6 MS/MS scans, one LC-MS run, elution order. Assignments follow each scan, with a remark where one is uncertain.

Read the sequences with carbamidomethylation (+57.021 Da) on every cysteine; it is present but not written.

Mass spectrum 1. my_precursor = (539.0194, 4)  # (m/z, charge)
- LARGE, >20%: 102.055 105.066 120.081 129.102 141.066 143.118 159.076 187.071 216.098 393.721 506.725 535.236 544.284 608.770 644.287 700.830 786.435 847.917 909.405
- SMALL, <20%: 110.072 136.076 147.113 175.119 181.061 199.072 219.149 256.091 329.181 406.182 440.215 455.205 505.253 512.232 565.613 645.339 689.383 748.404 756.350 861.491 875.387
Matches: {"ADTGLPNGHVSSTEPGEEVKK picked at isotope +1": 0.90}
Annotated peaks: {"y7++": 393.721, "y7+": 786.435, "a2+": 159.076, "y16++": 847.917, "b2+": 187.071, "imm(E)": 102.055, "y1-H2O+": 129.102, "y6+": 689.383, "PNGHV internal": 505.253, "y1+": 147.113, "y16+++": 565.613, "b5-H2O+": 440.215, "PGEEV internal": 512.232, "PNGH internal": 406.182, "imm(H)": 110.072}

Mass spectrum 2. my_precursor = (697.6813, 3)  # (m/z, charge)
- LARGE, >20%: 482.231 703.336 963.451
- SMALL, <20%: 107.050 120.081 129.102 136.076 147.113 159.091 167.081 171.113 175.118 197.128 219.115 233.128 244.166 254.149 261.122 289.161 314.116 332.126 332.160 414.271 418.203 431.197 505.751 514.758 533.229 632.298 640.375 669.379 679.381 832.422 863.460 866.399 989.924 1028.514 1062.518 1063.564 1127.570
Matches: {"KLDGSPVPSM[Oxidation]VPYAVDEGGR picked at isotope +1": 0.90}
Annotated peaks: {"y9+": 963.451, "y7+": 703.336, "y9++": 482.231, "PY-CO internal": 233.128, "y4+": 418.203, "y8+": 866.399, "b11+": 1127.570, "PSM[Oxidation] internal": 332.126, "y5+": 533.229, "y6+": 632.298, "b10+": 1028.514, "PSM[Oxidation]-H2O internal": 314.116, "VPSM[Oxidation] internal": 431.197, "y3+": 289.161, "b10-H2O++": 505.751, "imm(Y)": 136.076, "b9-H2O+": 863.460, "y1+": 175.118, "y10+": 1062.518, "PYA internal": 332.160, "b7-H2O+": 679.381, "AV internal": 171.113, "PV internal": 197.128, "PY internal": 261.122, "b10++": 514.758}

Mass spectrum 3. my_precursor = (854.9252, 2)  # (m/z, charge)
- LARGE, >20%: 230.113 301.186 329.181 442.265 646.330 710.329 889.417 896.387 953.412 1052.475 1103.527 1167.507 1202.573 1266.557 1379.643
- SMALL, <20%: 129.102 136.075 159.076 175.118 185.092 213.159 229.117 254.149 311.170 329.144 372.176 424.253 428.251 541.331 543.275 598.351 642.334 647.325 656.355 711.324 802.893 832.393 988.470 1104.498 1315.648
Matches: {"SAAVIVDVGGEPGYAM[Oxidation]R picked at isotope +1": 0.80, "SAAVIVDVGGEP[Oxidation]GYAMR picked at isotope +1": 0.20}
Annotated peaks for the leading candidate: {"b4+": 329.181, "b3+": 230.113, "y9+": 953.412, "y6+": 710.329, "y11+": 1167.507, "b5+": 442.265, "y9-CH4SO+": 889.417, "y6-CH4SO+": 646.330, "y12+": 1266.557, "a4+": 301.186, "y12-CH4SO+": 1202.573, "y10+": 1052.475, "y8+": 896.387, "y13+": 1379.643, "b7+": 656.355, "b2+": 159.076, "b14+": 1315.648, "y8-CH4SO+": 832.393, "imm(Y)": 136.075, "b5-H2O+": 424.253, "VI internal": 213.159, "b6+": 541.331, "b4-H2O+": 311.170, "DVGG internal": 329.144, "y1+": 175.118}

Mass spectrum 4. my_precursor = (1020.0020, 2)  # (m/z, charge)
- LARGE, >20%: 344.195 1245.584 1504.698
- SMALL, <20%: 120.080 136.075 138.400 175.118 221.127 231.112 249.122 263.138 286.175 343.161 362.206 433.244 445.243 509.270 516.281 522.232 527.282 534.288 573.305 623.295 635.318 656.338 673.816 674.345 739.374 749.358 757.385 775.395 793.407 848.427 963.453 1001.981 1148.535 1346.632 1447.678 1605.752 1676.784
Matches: {"FTLATGTTPGQDVNLSMER picked at isotope +1": 0.99}
Annotated peaks: {"y11+": 1245.584, "y14+": 1504.698, "b3-H2O+": 344.195, "y12+": 1346.632, "y15+": 1605.752, "y4+": 522.232, "b8-H2O+": 775.395, "y11++": 623.295, "b2-H2O+": 231.112, "y7+": 848.427, "y13+": 1447.678, "b2+": 249.122, "y6+": 749.358, "b3+": 362.206, "b5-H2O+": 516.281, "b4+": 433.244, "b7-H2O+": 674.345, "imm(F)": 120.080, "y8+": 963.453, "y10+": 1148.535, "TLA internal": 286.175, "y1+": 175.118, "a2+": 221.127, "y12++": 673.816, "b5+": 534.288, "y5+": 635.318, "QDV internal": 343.161, "b6-H2O+": 573.305, "y16+": 1676.784, "b8+": 793.407}

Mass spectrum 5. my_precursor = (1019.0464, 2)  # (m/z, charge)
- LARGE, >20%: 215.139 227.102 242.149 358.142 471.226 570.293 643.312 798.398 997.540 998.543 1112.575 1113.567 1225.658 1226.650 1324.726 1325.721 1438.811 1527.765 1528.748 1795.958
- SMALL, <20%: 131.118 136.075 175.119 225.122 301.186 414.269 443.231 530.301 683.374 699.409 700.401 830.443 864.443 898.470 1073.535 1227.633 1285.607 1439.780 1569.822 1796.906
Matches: {"LQPEMIVLDPEQIGAVQR picked at isotope +1": 0.90}
Annotated peaks: {"y9+ isotope": 998.543, "y9+": 997.540, "PEM internal": 358.142, "y12+ isotope": 1325.721, "PEMI internal": 471.226, "y10+": 1112.575, "y11+": 1225.658, "PEMIV internal": 570.293, "b2+": 242.149, "y12+": 1324.726, "y5+": 530.301, "PEMIVL internal": 683.374, "y1+": 175.119, "b2-NH3+": 225.122}

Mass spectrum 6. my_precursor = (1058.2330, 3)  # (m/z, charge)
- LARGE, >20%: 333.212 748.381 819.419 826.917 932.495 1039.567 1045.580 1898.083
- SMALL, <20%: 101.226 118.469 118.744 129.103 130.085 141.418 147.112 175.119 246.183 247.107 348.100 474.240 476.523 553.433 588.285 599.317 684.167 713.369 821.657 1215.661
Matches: {"AISSLEGVVDHGLFLNMATAVIIAGSDGVSVK picked at isotope +2": 0.90}
Annotated peaks: {"y8+": 748.381, "y9+": 819.419, "y11+": 1045.580, "y10+": 932.495, "y3+": 333.212, "b14++": 713.369, "y1+": 147.112, "y1-H2O+": 129.103, "y2+": 246.183, "y1-NH3+": 130.085}

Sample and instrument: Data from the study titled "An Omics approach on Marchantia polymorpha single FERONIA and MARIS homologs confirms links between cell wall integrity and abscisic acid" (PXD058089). Origin (species): Marchantia polymorpha. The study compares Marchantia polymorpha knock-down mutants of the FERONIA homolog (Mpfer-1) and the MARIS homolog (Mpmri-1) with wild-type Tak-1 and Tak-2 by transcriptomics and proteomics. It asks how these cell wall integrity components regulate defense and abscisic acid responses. Digestion protease: trypsin. The instrument was Q Exactive Plus, and the fragmentation method was HCD.